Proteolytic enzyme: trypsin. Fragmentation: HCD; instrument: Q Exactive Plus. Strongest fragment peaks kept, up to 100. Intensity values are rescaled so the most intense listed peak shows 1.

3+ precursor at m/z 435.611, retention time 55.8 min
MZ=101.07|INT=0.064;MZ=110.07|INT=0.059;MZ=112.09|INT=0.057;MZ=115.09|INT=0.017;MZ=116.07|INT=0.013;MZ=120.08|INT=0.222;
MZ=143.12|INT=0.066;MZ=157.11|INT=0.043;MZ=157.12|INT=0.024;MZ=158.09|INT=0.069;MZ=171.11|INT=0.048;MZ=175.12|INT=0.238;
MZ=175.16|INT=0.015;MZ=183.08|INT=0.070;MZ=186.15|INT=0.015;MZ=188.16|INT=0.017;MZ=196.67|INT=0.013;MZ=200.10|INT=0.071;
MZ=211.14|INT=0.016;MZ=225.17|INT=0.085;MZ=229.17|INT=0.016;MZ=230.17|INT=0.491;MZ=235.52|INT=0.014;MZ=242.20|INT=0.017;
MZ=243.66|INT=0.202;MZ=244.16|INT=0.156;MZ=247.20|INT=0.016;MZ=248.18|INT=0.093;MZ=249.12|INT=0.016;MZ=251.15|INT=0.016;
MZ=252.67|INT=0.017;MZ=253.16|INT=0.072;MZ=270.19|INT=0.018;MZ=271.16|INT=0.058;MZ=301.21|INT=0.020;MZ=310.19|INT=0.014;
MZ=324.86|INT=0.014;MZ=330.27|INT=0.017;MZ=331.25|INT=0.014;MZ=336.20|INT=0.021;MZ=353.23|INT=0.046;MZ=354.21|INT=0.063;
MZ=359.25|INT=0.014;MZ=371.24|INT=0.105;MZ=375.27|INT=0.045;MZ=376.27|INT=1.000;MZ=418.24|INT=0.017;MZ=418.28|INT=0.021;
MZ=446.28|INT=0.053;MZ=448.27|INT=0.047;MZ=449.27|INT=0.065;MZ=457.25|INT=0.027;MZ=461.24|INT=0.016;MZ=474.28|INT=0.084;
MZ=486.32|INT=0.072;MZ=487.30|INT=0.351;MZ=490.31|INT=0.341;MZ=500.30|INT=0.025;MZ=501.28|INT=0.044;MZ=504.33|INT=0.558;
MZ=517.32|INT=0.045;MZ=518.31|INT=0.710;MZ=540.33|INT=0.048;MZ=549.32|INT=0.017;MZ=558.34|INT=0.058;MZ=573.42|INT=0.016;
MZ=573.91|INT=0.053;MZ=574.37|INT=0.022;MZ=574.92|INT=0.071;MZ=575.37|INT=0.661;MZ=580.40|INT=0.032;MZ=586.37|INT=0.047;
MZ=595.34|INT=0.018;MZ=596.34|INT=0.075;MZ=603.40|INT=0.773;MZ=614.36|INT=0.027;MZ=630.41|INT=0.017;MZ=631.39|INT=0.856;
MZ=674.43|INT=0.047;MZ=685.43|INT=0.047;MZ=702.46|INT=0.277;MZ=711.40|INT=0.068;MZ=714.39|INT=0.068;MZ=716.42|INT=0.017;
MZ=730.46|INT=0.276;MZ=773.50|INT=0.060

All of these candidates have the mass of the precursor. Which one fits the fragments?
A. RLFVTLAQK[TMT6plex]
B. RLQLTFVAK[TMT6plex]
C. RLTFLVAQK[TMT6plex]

Option C. A count of matched b and y ions gives 6 for A, 2 for B and 10 for C.

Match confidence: 99%
Peaks accounted for:
| m/z | ion |
|---|---|
| 376.27 | y1 |
| 504.33 | y2 |
| 252.67 | y2(2+) |
| 575.37 | y3 |
| 674.43 | y4 |
| 270.19 | b2 |
| 371.24 | b3 |
| 518.31 | b4 |
| 631.39 | b5 |
| 730.46 | b6 |
| 359.25 | y1-NH3 |
| 486.32 | y2-H2O |
| 487.30 | y2-NH3 |
| 244.16 | y2-NH3(2+) |
| 558.34 | y3-NH3 |
| 253.16 | b2-NH3 |
| 353.23 | b3-H2O |
| 354.21 | b3-NH3 |
| 500.30 | b4-H2O |
| 501.28 | b4-NH3 |
| 614.36 | b5-NH3 |
| 242.20 | a2 |
| 490.31 | a4 |
| 603.40 | a5 |
| 702.46 | a6 |
| 143.12 | int(VA-CO) |
| 171.11 | int(VA) |
| 200.10 | int(AQ) |
| 249.12 | int(TF) |
| 101.07 | Imm-Q |
| 112.09 | Imm-R-NH3 |
| 120.08 | Imm-F |
| 230.17 | cleaved tag |